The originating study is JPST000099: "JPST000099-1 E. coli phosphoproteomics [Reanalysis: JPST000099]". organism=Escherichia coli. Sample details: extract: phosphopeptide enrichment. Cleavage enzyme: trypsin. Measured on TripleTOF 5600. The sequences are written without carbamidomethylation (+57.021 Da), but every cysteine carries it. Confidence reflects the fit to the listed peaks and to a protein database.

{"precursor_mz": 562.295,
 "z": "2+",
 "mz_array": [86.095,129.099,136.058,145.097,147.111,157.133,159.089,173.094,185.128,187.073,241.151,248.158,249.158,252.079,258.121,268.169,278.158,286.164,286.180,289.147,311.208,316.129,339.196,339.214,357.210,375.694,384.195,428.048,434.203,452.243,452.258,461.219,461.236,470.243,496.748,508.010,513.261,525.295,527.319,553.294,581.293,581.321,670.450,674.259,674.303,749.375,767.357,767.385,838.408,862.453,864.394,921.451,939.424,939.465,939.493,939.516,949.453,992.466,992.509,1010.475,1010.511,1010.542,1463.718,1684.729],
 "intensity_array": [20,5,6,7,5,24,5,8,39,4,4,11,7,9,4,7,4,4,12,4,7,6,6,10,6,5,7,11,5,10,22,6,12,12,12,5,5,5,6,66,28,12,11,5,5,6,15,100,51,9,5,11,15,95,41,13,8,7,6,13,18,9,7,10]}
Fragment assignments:
147.111	y1 +K
248.158	y2 +T
452.243	y4 +GF
581.293	y5 +E
767.385	y6 +W
384.195	y6(2+)
838.408	y7 +A
939.465	y8 +T
1010.511	y9 +A
185.128	b2 +LA
286.180	b3 +T
357.210	b4 +A
749.375	y6-H2O
921.451	y8-H2O
461.219	y8-H2O(2+)
992.466	y9-H2O
496.748	y9-H2O(2+)
268.169	b3-H2O
339.196	b4-H2O
157.133	a2
553.294	p-H2O(2+)
145.097	int AT-CO
173.094	int AT
187.073	int EG
258.121	int AW
316.129	int WE
86.095	imm(L/I)
159.089	imm(W)
Rank 1: LATAWEGFTK - 0.99
Modified residues: none | Chemical formula: C53H78N12O15 | Theoretical neutral mass: 1122.5710 Da | Matched intensity: 64% | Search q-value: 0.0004 | Protein match: Formate acetyltransferase 1 (pflB, P09373) | Protein positions: 8-17 | Order not shown by the fragments: G7-F8